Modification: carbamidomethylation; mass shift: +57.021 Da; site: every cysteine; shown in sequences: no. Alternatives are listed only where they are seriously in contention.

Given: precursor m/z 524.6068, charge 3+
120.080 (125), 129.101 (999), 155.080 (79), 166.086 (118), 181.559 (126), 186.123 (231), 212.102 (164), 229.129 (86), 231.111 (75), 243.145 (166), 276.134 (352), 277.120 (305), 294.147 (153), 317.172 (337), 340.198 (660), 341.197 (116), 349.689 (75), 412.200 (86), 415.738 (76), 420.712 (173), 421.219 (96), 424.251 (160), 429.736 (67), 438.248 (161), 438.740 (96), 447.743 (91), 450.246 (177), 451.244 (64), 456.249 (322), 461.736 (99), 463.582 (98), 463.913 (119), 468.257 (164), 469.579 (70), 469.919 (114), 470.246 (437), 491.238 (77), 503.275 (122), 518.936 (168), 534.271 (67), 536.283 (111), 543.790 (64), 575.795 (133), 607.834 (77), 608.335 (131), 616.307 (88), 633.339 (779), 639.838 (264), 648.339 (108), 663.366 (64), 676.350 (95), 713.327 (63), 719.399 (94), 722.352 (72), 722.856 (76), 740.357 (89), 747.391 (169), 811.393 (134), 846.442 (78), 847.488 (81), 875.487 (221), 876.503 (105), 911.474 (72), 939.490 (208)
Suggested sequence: KAGKGM[+15.9949]HGGVPGGKQF (almost certain)
Modified residues: oxidation on M6; Elemental formula: C68H110N22O19S; Calculated monoisotopic mass: 1570.8038 Da; Precursor mass error: -3.3 ppm; Share of listed intensity explained: 54%; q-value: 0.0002; Protein match: Extracellular glycoprotein lacritin (LACRT, Q9GZZ8); Protein positions: 101-116; Observed mass: 1570.799 Da
Annotation:
m/z 120.080: b3-H2O^2
m/z 166.086: y1
m/z 212.102: internal PGG
m/z 243.145: internal GKG
m/z 276.134: y2-H2O
m/z 277.120: y2-NH3
m/z 294.147: y2
m/z 317.172: y6^2
m/z 340.198: internal PGGK
m/z 412.200: b9-NH3^2
m/z 420.712: b9^2
m/z 461.736: b10-NH3^2
m/z 468.257: internal PGGKQ
m/z 470.246: b10^2
m/z 503.275: precursor-CH4SO^3
m/z 518.936: precursor-NH3^3
m/z 536.283: y5
m/z 575.795: b13^2
m/z 616.307: y6-NH3
m/z 633.339: y6
m/z 639.838: b14^2
m/z 719.399: b8-CH4SO
m/z 722.352: y15^2
m/z 722.856: y15^2+i
m/z 846.442: y9
m/z 875.487: b10-CH4SO
m/z 939.490: b10

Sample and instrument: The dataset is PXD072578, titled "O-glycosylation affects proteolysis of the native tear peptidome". The sample was taken from Homo sapiens. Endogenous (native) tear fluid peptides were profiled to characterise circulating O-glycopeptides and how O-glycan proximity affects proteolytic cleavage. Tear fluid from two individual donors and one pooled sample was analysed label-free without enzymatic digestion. Digestion enzyme: none used. Setup: Orbitrap Eclipse, HCD.